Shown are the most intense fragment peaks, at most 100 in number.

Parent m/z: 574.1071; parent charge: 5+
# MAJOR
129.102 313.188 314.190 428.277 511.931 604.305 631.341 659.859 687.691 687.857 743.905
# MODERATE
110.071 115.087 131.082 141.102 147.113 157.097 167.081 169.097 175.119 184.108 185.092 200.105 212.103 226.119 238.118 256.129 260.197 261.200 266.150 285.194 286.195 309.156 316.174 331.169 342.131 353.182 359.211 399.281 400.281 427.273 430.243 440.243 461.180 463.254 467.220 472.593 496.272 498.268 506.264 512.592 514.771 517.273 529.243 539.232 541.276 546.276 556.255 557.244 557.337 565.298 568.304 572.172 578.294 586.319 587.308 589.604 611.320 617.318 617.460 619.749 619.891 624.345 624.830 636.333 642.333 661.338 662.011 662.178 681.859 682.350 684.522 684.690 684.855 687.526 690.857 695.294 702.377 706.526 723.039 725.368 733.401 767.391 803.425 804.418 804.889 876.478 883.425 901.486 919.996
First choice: KKEEAPGNKPAPAPAPPASPQTAPASSAAK (good)
Precursor error: +0.2 ppm; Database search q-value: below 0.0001; Protein match: Uncharacterized protein (Amuc_0364, B2UMZ7); Residues: 494-523; Organism: Akkermansia muciniphila
Peak identities: 129.102 (b2++) | 147.113 (y1) | 226.119 (internal-APG) | 238.118 (internal-PAS-H2O) | 256.129 (internal-PAS) | 266.150 (internal-PAP) | 316.174 (y7++) | 353.182 (internal-PPAS) | 440.243 (b13+++) | 463.254 (y5) | 472.593 (b14+++) | 496.272 (b15+++) | 506.264 (y11-NH3++) | 514.771 (y11++) | 568.304 (b5-H2O) | 578.294 (internal-PPASPQ) | 586.319 (b5) | 624.345 (b12++) | 631.341 (y7) | 642.333 (y14++) | 659.859 (b13++) | 681.859 (y15-H2O++) | 682.350 (y15-NH3++) | 690.857 (y15++) | 702.377 (y8) | 743.905 (b15++) | 803.425 (y9) | 876.478 (b18++) | 919.996 (b19++)

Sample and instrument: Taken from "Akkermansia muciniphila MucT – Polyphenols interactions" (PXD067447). The sample material stems from Akkermansia muciniphila ATCC BAA-835. The proteins were cleaved with trypsin. The instrument in this experiment was Orbitrap Exploris 480; ions were fragmented by HCD.